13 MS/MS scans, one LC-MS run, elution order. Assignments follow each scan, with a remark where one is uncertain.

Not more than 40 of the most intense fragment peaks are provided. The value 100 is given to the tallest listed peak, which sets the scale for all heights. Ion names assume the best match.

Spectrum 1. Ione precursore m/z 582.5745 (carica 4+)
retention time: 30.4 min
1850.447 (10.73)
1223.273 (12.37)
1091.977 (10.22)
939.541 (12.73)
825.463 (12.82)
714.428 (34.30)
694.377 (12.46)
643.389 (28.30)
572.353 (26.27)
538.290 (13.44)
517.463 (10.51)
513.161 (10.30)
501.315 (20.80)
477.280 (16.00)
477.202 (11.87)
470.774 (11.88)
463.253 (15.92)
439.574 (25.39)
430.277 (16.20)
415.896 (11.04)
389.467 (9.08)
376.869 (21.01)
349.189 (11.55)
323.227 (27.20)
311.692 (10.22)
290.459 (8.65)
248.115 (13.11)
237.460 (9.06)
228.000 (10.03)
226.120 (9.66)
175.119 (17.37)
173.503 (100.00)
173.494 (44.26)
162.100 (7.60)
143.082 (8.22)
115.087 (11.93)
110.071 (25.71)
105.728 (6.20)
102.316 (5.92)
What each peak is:
714.428 y8
643.389 y7
572.353 y6
110.071 imm H
439.574 b11(3+)
501.315 y5
175.119 y1
430.277 y4
463.253 b12(3+)
538.290 b14(3+)
825.463 y9-NH3
939.541 y10
694.377 b12(2+)
115.087 int(AA-CO)
349.189 b8(3+)
415.896 b10(3+)
226.120 int(PQ)
143.082 int(AA)
Leading candidate: [TMTpro]-HGAPGPSHTVAAPQAAAAAALR isolated at M+1
Conf.: 0.90
Other contenders: none

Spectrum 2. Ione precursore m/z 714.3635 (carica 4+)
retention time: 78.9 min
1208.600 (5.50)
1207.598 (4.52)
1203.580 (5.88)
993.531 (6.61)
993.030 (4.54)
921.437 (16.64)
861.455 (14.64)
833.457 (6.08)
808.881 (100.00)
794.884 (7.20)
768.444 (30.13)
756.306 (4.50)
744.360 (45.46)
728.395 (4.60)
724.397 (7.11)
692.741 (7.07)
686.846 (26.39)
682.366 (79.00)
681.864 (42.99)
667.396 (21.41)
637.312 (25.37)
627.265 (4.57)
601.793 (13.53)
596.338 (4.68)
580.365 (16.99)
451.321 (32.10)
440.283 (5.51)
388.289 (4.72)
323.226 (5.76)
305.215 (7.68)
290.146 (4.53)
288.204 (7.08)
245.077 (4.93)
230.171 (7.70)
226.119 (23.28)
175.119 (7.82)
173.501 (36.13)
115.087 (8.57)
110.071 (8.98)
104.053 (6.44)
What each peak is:
808.881 b11(2+)
744.360 b10(2+)
451.321 y1
768.444 y4
686.846 b9(2+)
637.312 b8(2+)
226.119 int(PQ)
667.396 y3
580.365 y2
921.437 b13(2+)
861.455 b4
601.793 b7(2+)
110.071 imm H
305.215 whole tag
724.397 b3
104.053 imm M
833.457 a4
440.283 a1
245.077 int(ED)
596.338 b2
627.265 int(PEDAVD)
Leading candidate: [TMTpro]-YQQHPEDAVDEPQMLTSEK[TMTpro] isolated at M+1
Conf.: 0.99
Other contenders: none

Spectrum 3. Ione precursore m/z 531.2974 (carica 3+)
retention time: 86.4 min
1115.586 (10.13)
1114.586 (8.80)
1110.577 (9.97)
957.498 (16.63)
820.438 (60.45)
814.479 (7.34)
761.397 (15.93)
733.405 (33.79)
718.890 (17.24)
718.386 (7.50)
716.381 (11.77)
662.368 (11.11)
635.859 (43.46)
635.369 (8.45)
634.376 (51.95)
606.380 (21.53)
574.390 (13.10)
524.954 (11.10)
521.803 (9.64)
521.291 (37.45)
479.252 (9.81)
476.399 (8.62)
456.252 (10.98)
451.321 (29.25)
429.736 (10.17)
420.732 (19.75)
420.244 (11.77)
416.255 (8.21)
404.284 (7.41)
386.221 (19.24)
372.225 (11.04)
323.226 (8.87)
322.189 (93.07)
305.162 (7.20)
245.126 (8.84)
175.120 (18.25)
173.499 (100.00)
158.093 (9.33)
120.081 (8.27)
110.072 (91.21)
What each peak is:
110.072 imm H
820.438 y8
634.376 b3
521.291 b2
733.405 y7
606.380 a3
420.732 b5-H2O(2+)
386.221 b4(2+)
175.120 y1
957.498 y9
420.244 b1
716.381 y7-NH3
662.368 y6
524.954 prec-H2O(3+)
456.252 b6-H2O(2+)
429.736 b5(2+)
479.252 y9(2+)
158.093 y1-NH3
245.126 y2-NH3
Leading candidate: [TMTpro]-DTLHSAMAVVSR isolated at M+1
Conf.: 0.90
Other contenders: none

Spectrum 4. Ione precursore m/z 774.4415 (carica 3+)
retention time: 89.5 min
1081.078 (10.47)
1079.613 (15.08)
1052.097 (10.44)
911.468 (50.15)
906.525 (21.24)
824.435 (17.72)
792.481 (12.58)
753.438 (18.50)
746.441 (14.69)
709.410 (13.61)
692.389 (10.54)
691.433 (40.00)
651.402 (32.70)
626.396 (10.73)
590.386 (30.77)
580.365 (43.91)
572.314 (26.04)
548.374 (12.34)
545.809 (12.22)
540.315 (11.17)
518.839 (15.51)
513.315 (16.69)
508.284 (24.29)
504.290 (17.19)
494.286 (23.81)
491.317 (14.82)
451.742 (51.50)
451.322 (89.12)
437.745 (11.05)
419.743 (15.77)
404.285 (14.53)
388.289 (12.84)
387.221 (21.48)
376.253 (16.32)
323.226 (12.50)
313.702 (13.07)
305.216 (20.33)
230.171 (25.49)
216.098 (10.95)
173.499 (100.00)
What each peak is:
451.322 y1
580.365 y2
651.402 y3
305.216 whole tag
513.315 b2
376.253 b1
1079.613 y8
313.702 b3(2+)
216.098 int(GGT)
626.396 b3
Leading candidate: [TMTpro]-AHIMEIQLNGGTVAEK[TMTpro] isolated at M+2
Conf.: 0.80
Other contenders: none

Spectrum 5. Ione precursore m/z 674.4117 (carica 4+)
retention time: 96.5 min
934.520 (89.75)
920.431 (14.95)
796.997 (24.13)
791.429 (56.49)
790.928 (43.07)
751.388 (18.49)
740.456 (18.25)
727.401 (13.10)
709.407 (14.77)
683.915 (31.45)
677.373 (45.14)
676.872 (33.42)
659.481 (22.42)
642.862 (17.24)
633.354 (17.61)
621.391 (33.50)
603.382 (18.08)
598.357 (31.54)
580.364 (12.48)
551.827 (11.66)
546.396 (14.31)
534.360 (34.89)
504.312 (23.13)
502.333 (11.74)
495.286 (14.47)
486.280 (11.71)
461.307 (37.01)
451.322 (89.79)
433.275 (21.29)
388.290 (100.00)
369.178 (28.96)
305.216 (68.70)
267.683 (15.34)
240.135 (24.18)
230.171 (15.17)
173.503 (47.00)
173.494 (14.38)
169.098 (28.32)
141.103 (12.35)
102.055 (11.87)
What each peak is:
451.322 y1
934.520 y5
305.216 whole tag
621.391 b3
683.915 y6(2+)
369.178 int(PAAE)
240.135 int(PAA)
796.997 y8(2+)
659.481 int(LIK[TMTpro])
740.456 y7(2+)
603.382 b3-H2O
709.407 y3
495.286 b7(2+)
580.364 y2
102.055 imm E
486.280 b7-H2O(2+)
551.827 b8(2+)
Leading candidate: TSK[TMTpro]PAAEILIK[TMTpro]PQEEK[TMTpro]
Conf.: 0.98
Other contenders: none

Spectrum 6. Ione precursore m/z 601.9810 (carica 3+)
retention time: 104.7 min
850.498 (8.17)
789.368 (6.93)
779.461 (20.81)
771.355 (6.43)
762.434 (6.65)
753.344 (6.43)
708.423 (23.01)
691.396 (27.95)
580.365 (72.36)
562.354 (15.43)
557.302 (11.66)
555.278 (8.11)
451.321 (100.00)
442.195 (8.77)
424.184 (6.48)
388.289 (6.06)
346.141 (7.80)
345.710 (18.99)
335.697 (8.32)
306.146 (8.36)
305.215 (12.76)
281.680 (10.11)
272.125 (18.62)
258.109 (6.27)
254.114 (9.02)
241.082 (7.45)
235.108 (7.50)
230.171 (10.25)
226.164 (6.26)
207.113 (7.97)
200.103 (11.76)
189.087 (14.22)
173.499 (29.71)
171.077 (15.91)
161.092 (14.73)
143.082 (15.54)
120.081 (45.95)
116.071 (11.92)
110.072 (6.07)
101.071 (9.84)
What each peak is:
451.321 y1
580.365 y2
120.081 imm F
691.396 y3-NH3
708.423 y3
779.461 y4
345.710 y3-H2O(2+)
272.125 b3-H2O
171.077 b2-H2O
143.082 int(AA)
562.354 y2-H2O
161.092 a2
189.087 b2
305.215 whole tag
200.103 int(AQ)
281.680 y2-H2O(2+)
101.071 imm Q
306.146 int(SFA)
850.498 y5
207.113 int(SF-CO)
235.108 int(SF)
789.368 b8-H2O
762.434 y4-NH3
258.109 int(QE)
226.164 y1(2+)
Leading candidate: STTSTIESFAAQEK[TMTpro]
Conf.: 0.90
Other contenders: none

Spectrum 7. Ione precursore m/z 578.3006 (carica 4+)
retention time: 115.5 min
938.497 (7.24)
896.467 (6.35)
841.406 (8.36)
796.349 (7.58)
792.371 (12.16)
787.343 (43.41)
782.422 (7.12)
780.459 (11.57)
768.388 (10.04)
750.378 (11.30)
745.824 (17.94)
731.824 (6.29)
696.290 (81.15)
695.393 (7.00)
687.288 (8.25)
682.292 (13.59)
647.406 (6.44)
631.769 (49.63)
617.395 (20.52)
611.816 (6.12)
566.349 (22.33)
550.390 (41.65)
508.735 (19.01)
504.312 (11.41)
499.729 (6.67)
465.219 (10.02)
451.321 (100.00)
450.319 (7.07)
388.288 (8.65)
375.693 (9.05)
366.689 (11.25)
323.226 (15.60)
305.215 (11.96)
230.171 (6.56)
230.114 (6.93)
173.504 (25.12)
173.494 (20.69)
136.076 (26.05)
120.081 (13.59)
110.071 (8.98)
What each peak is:
451.321 y1
566.349 y2
120.081 imm F
305.215 whole tag
750.378 b4-H2O
768.388 b4
938.497 b6
782.422 y4
695.393 y3
896.467 y5
Leading candidate: [TMTpro]-TC[Carbamidomethyl]TTVAFTQ[Deamidated]VNSEDK[TMTpro]
Conf.: 0.55
Other contenders: [TMTpro]-TC[Carbamidomethyl]TTVAFTQVNSEDK[TMTpro] isolated at M+1, probability 0.25; [TMTpro]-TC[Carbamidomethyl]TTVAFTQVN[Deamidated]SEDK[TMTpro], probability 0.10
The extra dalton could be deamidation or an isotope peak.

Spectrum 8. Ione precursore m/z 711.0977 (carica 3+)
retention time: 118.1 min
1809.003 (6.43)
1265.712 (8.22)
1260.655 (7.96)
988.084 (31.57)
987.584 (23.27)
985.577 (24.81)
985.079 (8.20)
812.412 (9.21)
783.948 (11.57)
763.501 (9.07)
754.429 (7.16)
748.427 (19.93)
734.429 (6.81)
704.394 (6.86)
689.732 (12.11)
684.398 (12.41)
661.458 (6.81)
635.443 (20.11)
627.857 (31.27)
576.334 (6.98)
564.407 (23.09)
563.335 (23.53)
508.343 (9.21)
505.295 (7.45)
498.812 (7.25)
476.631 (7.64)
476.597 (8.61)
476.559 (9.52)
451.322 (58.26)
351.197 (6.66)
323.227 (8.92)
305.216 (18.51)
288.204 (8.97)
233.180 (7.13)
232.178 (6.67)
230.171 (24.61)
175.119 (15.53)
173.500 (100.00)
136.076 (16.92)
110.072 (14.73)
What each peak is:
451.322 y1
627.857 b5(2+)
563.335 b4(2+)
564.407 y2
635.443 y3
748.427 b7(2+)
305.216 whole tag
684.398 b6(2+)
783.948 b8(2+)
763.501 y4
1265.712 y8
498.812 b3(2+)
Leading candidate: [TMTpro]-K[TMTpro]QMEELQALK[TMTpro] isolated at M+1
Conf.: 0.99
Other contenders: none

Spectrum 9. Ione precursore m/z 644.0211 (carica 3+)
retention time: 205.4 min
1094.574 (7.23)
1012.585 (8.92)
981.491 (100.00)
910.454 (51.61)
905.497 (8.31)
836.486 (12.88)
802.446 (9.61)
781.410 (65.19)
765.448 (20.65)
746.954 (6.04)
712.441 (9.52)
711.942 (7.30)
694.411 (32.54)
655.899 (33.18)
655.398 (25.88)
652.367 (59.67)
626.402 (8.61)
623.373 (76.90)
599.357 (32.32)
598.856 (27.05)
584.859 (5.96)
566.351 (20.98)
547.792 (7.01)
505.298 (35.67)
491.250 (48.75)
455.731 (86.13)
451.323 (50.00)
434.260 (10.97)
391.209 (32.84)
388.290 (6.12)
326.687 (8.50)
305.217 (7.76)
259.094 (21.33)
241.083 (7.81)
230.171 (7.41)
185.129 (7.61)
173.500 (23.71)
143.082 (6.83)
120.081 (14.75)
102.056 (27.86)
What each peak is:
981.491 b6
623.373 y3
781.410 b4
652.367 b3
910.454 b5
451.323 y1
505.298 b2
694.411 y4
102.056 imm E
259.094 int(Q[Deamidated]E)
566.351 y2
765.448 y5
120.081 imm F
836.486 y6
434.260 b1
241.083 int(Q[Deamidated]E-H2O)
305.217 whole tag
185.129 int(AL)
1094.574 b7
143.082 int(AA)
Leading candidate: [TMTpro]-EAFQ[Deamidated]EALAAAGDK[TMTpro]
Conf.: 0.99
Other contenders: none

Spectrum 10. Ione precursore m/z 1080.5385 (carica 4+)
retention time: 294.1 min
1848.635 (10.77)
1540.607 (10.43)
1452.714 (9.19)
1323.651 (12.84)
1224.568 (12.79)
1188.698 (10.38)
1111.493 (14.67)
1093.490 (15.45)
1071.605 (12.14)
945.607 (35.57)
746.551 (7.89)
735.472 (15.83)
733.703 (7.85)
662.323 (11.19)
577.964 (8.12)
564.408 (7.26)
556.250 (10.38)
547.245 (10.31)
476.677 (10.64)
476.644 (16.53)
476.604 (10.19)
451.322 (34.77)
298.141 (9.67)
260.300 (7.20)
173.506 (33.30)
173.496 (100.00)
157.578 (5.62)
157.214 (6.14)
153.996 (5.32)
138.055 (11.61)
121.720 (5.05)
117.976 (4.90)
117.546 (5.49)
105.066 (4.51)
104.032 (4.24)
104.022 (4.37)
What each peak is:
945.607 y6
451.322 y1
735.472 y4
1093.490 b7-H2O
1111.493 b7
1323.651 b9
1224.568 b8
1188.698 y8
298.141 int(PAE)
564.408 y2
Leading candidate: [TMTpro]-AEC[Carbamidomethyl]TEESIVEQTYTPAEC[Carbamidomethyl]VSQAIDINEPIGNLK[TMTpro] isolated at M+2
Conf.: 0.60
Other contenders: [TMTpro]-AEC[Carbamidomethyl]TEESIVEQTYTPAEC[Carbamidomethyl]VSQ[Deamidated]AIDINEPIGNLK[TMTpro] isolated at M+1, probability 0.15; [TMTpro]-AEC[Carbamidomethyl]TEESIVEQ[Deamidated]TYTPAEC[Carbamidomethyl]VSQAIDINEPIGNLK[TMTpro] isolated at M+1, probability 0.10
The extra dalton could be deamidation or an isotope peak.

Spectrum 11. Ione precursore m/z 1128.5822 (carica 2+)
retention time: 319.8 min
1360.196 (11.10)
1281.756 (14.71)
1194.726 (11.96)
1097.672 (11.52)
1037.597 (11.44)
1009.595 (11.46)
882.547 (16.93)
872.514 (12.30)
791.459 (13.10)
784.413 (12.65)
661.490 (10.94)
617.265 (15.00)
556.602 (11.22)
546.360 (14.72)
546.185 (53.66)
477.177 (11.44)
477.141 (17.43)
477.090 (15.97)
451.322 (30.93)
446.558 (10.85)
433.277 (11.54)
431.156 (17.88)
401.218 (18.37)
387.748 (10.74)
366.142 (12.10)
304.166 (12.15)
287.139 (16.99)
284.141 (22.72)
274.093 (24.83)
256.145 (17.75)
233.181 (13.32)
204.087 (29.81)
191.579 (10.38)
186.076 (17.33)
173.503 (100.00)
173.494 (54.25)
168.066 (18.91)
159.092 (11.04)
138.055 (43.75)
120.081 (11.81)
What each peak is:
401.218 y3
546.360 b3
791.459 b6
872.514 b7-H2O
304.166 y2
120.081 imm F
433.277 b2
1037.597 b8
159.092 imm W
Leading candidate: [TMTpro]-GALSASVFSEGQTLDSPWV isolated at M+1
Conf.: 0.90
Other contenders: none

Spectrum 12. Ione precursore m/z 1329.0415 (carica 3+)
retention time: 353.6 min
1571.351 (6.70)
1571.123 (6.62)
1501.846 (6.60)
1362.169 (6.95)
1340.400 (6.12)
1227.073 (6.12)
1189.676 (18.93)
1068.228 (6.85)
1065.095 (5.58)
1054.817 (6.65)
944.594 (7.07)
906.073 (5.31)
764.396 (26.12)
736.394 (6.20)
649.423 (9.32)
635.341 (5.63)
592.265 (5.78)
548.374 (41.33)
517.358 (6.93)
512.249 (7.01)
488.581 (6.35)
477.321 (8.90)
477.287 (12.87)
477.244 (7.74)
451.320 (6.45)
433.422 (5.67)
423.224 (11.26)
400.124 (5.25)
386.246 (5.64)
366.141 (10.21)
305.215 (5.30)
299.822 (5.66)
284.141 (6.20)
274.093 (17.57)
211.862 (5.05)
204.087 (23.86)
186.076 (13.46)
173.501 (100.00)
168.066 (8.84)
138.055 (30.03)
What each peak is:
548.374 y2
764.396 b4
1189.676 y8
423.224 int(PPLD)
649.423 y3
512.249 int(PWEV)
451.320 y1
736.394 a4
635.341 b3
305.215 whole tag
Leading candidate: [TMTpro]-SGWEPPLDVLQEAPWEVEGLASVPSDQLTPK[TMTpro] isolated at M+2
Conf.: 0.60
Other contenders: none

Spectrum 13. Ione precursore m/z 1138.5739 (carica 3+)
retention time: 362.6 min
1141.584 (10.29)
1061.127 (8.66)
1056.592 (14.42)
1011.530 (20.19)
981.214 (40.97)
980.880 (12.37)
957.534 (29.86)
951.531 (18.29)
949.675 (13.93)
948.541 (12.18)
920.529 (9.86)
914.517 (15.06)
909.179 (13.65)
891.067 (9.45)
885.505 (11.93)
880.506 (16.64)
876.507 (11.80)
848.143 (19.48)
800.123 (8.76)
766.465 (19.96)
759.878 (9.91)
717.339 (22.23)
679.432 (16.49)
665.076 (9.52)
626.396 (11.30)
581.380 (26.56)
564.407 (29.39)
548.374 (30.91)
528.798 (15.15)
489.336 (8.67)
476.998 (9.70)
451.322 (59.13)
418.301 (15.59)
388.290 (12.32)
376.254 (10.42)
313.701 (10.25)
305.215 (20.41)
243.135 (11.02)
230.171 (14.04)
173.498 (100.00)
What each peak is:
451.322 y1
548.374 y2
717.339 b10(2+)
305.215 whole tag
528.798 b7(2+)
1056.592 b7
626.396 b3
376.254 b1
313.701 b3(2+)
489.336 b2
Leading candidate: [TMTpro]-AIHMALDC[Carbamidomethyl]C[Carbamidomethyl]GIAGPLEQFISDTC[Carbamidomethyl]PK[TMTpro] isolated at M+1
Conf.: 0.90
Other contenders: none

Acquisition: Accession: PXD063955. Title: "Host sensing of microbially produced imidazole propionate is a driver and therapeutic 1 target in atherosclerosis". The sample is from Mus musculus. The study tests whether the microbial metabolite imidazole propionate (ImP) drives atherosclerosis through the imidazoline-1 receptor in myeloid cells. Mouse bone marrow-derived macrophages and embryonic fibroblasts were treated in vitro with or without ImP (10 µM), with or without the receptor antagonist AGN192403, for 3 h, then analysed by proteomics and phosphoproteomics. Cleavage enzyme: trypsin. Acquisition: HCD on Orbitrap Fusion.